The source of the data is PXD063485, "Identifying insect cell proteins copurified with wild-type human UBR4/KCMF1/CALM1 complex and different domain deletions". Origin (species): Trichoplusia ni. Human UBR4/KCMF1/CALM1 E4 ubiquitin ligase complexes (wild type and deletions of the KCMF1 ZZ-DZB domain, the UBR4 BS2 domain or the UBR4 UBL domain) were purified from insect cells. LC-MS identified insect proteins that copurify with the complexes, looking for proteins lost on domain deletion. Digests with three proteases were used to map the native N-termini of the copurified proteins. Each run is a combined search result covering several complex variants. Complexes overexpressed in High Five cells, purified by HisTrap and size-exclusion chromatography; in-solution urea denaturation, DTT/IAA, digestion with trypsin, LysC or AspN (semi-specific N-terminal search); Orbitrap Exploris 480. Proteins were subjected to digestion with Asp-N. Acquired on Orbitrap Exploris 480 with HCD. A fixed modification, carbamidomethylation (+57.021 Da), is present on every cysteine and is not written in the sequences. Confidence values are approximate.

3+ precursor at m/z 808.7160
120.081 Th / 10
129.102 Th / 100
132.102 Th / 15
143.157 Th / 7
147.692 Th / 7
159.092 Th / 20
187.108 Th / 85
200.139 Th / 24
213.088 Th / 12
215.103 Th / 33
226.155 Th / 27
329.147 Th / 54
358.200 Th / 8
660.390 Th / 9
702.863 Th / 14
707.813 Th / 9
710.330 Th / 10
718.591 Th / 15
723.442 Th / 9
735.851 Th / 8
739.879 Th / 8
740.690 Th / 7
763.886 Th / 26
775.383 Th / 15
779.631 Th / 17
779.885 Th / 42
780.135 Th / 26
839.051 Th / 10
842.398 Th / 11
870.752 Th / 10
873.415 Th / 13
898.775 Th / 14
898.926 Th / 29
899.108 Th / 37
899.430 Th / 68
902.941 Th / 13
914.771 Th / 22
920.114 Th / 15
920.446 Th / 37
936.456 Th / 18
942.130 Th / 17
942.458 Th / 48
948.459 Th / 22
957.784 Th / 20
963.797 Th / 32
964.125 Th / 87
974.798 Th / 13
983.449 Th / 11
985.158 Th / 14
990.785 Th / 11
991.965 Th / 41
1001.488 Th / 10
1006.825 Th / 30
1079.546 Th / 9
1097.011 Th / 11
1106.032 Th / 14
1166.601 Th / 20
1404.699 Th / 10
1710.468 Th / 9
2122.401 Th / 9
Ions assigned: 710.330 y5, 1166.601 y9, 1404.699 y11, 702.863 y11++, 898.926 y14++, 991.965 y15++, 215.103 b2, 329.147 b3, 983.449 y15-NH3++, 1097.011 y17-NH3++, 187.108 a2, 120.081 imm(F), 159.092 imm(W)
Peptide call: DVNIWNYDTHSQIKRFEVC
Estimated probability: 0.90
Also possible: none
PTMs: only the fixed ones
Chemical formula: C107H158N30O33S
Intensity explained: 26%
Bond coverage: 7 of 18
Source protein: Coatomer subunit beta' (LOC113504086, A0A7E5WNS7)
Protein's organism: Trichoplusia ni